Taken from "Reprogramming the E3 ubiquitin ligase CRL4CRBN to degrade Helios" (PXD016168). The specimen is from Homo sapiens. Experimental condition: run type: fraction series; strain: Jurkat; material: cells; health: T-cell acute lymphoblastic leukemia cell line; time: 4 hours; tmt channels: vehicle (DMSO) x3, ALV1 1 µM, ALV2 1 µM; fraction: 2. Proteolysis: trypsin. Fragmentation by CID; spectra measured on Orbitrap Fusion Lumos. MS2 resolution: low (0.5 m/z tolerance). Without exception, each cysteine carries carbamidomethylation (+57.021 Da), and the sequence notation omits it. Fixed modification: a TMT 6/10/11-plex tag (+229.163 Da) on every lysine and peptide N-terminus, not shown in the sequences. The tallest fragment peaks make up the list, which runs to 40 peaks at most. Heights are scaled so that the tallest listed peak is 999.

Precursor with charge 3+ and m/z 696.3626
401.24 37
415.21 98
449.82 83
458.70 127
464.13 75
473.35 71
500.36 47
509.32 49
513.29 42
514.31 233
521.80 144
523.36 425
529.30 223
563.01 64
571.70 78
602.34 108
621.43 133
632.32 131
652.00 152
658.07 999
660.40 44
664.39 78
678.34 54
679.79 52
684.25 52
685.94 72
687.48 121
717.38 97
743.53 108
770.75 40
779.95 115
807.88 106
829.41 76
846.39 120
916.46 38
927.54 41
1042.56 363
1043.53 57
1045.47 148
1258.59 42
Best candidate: VAEYHSEPVEDEKP [0.99]
PTMs: only the fixed ones
Chemical formula: C87[13C]8H145N19[15N]2O31
Bond coverage: 10 of 13
From protein: Probable ATP-dependent RNA helicase DDX6 (DDX6, P26196)
Protein positions: 470-483
Taxon: Homo sapiens
Specificity: one end was not made by the enzyme
Order not shown by the fragments: V1-E3, Y4-H5
Peak labels: 415.21 b5++, 449.82 b6-H2O++, 458.70 b6++, 514.31 b7-H2O++ or y11-H2O+++, 521.80 y7++, 523.36 b7++, 529.30 b3, 571.70 b8++, 602.34 y3, 621.43 b9++, 658.07 b13+++, 664.39 a4, 685.94 b10++, 717.38 y4, 743.53 b11++, 779.95 y11++, 807.88 b12++, 846.39 y5, 916.46 b6, 927.54 y6-H2O, 1042.56 y7, 1043.53 y7 iso1, 1045.47 b7, 1258.59 y9